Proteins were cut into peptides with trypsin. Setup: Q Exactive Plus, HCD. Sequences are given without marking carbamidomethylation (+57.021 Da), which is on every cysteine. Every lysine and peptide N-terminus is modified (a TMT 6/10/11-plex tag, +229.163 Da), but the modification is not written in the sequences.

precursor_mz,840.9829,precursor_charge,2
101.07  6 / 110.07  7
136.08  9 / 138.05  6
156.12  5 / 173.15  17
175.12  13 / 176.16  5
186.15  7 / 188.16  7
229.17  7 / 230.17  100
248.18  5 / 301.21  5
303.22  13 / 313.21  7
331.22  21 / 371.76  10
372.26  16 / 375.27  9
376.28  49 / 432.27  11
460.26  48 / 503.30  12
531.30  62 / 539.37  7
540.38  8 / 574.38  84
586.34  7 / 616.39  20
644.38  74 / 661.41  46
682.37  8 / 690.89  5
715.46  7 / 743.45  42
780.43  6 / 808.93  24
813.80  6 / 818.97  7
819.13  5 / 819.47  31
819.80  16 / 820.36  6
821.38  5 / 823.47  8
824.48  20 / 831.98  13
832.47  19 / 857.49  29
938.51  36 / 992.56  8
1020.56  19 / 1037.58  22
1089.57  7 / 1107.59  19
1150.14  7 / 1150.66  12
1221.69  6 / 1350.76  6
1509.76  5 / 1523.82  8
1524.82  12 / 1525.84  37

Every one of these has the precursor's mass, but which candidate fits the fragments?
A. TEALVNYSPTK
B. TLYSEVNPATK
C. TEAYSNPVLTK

Option A: TEALVNYSPTK. The counts of b and y ions that match are 17 for A, 3 for B and 7 for C.

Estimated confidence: almost certain
Peak labels: 136.08 immonium Y, 230.17 whole tag, 303.22 a1, 331.22 b1, 376.28 y1, 432.27 a2, 460.26 b2, 503.30 a3, 531.30 b3, 574.38 y3, 616.39 a4, 644.38 b4, 661.41 y4, 715.46 a5, 743.45 b5, 824.48 y5, 831.98 precursor-H2O++, 832.47 precursor-NH3++, 857.49 b6, 938.51 y6, 992.56 a7, 1020.56 b7, 1037.58 y7, 1089.57 b8-H2O, 1107.59 b8, 1150.66 y8, 1221.69 y9, 1350.76 y10